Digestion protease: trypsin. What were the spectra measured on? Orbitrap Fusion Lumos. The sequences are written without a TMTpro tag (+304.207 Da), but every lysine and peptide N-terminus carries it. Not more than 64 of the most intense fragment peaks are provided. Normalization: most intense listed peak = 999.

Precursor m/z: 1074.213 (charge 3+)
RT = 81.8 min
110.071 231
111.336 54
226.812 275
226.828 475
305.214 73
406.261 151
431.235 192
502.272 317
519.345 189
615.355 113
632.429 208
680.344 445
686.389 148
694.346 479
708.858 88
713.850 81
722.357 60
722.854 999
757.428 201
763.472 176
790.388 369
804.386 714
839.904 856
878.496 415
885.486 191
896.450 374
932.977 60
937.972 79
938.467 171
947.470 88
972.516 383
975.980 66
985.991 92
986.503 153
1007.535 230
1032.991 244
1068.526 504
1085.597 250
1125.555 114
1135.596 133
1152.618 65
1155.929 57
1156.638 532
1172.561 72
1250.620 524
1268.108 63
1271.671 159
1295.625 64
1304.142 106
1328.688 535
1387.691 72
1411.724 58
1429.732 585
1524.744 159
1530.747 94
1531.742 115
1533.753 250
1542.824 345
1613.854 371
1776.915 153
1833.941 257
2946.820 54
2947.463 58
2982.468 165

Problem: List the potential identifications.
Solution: TLLMDEQDHGYALTGDALSQAAIAAANR
ID confidence: 0.99

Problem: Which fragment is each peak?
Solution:
y4 431.235
y5 502.272
y6 615.355
y7 686.389
y8 757.428
y9 885.486
y10 972.516
y11 1085.597
y12 1156.638
y13 1271.671
y14 1328.688
y15 1429.732
y16 1542.824
y17 1613.854
y18 1776.915
y19 1833.941
b1 406.261
b2 519.345
b3 632.429
b4 763.472
b5 878.496
b6 1007.535
b7 1135.596
b8 1250.620
b9 1387.691
b9++ 694.346
b10++ 722.854
b11++ 804.386
b12++ 839.904
b13++ 896.450
b16++ 1032.991
b21++ 1268.108
y15-H2O 1411.724
b10-H2O++ 713.850
b14-H2O++ 937.972
b14-NH3++ 938.467
imm. H 110.071
whole tag 305.214